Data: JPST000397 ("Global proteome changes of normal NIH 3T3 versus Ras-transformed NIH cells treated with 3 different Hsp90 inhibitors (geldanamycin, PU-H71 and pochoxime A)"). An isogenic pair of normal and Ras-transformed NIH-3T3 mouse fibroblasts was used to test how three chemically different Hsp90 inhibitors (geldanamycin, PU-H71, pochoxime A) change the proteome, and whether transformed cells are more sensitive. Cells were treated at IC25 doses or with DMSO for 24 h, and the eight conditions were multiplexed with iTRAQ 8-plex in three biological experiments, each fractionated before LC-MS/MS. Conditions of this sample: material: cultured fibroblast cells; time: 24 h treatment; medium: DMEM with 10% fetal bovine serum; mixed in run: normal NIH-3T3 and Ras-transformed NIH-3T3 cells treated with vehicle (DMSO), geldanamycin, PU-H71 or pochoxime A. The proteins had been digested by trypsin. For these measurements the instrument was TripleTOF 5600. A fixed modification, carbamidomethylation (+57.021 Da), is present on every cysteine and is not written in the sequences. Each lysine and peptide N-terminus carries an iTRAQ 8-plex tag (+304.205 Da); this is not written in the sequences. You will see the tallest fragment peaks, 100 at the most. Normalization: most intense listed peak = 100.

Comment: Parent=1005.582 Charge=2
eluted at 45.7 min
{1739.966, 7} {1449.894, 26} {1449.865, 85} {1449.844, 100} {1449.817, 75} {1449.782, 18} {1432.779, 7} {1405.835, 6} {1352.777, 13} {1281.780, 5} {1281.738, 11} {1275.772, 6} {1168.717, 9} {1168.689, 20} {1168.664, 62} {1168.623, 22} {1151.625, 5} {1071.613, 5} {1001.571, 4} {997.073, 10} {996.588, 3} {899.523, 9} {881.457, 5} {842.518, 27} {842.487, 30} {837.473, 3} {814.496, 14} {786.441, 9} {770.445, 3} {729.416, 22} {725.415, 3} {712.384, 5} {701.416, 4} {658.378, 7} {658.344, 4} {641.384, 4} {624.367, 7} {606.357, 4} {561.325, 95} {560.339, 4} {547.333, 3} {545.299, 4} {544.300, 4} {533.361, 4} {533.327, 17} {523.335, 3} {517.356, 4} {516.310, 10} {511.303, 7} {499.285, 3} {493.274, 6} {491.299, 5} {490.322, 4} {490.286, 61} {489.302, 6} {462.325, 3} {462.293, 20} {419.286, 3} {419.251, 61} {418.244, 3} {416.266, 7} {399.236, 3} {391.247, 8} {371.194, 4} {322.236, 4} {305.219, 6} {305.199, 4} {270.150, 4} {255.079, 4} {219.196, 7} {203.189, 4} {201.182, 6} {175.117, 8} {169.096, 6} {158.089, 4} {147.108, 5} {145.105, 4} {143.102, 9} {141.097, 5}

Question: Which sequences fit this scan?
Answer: NAAPALPATLGALEQLR
Posterior probability: 0.99

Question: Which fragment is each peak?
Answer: 175.117 y_1, 416.266 y_3, 545.299 y_4, 786.441 y_7, 899.523 y_8, 1071.613 y_10, 1168.664 y_11, 641.384 y_12²⁺, 1449.844 y_14, 725.415 y_14²⁺, 419.251 b_1, 490.286 b_2, 561.325 b_3, 658.378 b_4, 729.416 b_5, 842.487 b_6, 1281.738 b_11, 1352.777 b_12, 158.089 y_1-NH3, 399.236 y_3-NH3, 1151.625 y_11-NH3, 544.300 b_3-NH3, 712.384 b_5-NH3, 462.293 a_2, 533.327 a_3, 701.416 a_5, 996.588 p-H2O²⁺, 997.073 p-NH3²⁺, 169.096 AP internal

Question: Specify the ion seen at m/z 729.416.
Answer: For m/z 729.416, the assignment is b_5: the first 5 residues (NAAPA), charge 1+.

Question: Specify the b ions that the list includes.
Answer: b1, b2, b3, b4, b5, b6, b11 and b12.

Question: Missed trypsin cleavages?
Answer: Count: 0.

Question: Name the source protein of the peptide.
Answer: Procollagen galactosyltransferase 1 (Colgalt1, Q8K297), residues 57 to 73.